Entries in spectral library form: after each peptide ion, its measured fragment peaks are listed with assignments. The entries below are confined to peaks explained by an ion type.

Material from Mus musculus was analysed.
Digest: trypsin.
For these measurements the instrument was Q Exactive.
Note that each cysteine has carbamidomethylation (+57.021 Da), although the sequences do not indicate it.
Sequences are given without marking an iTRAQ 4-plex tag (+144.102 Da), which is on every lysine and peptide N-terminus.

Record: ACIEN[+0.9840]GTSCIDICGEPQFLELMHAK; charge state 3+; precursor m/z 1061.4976
110.071 19 imm. H
133.043 33 imm. C(cam)
145.109 21 cleaved tag
198.124 14 int. PQ-CO
216.146 16 b1
218.059 21 int. CG
226.118 78 int. PQ
246.127 23 int. CI-CO
248.069 16 int. SC
274.121 16 int. CI
291.214 75 y1
347.102 28 int. CGE
362.252 100 y2
373.186 42 int. PQF
376.177 74 b2
389.148 26 int. CID
461.265 23 a3
489.261 58 b3
499.310 88 y3
615.313 18 int. PQFLE
618.304 75 b4
630.352 47 y4
728.399 15 int. PQFLEL
733.331 92 b5
743.437 34 y5
790.352 42 b6
872.477 27 y6
873.389 30 b7-H2O
891.400 28 b7
960.421 26 b8-H2O
978.432 16 b8
985.563 22 y7
1120.449 14 b9-H2O
1132.628 17 y8
1357.741 22 y10
1366.574 21 b11
Probability: 99%

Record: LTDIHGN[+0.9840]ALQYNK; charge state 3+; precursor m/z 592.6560
110.071 63 imm. H
136.076 13 imm. Y
145.108 44 cleaved tag
258.193 17 b1
291.215 64 y1
362.709 19 b5(2+)
391.220 14 b6(2+)
405.258 28 y2
448.733 34 b7(2+)
474.268 100 b3
484.252 31 b8(2+)
568.321 37 y3
587.353 43 b4
679.350 17 y4-NH3
696.376 12 y4
809.465 14 y5
880.502 22 y6
1052.551 13 y8
Probability: 99%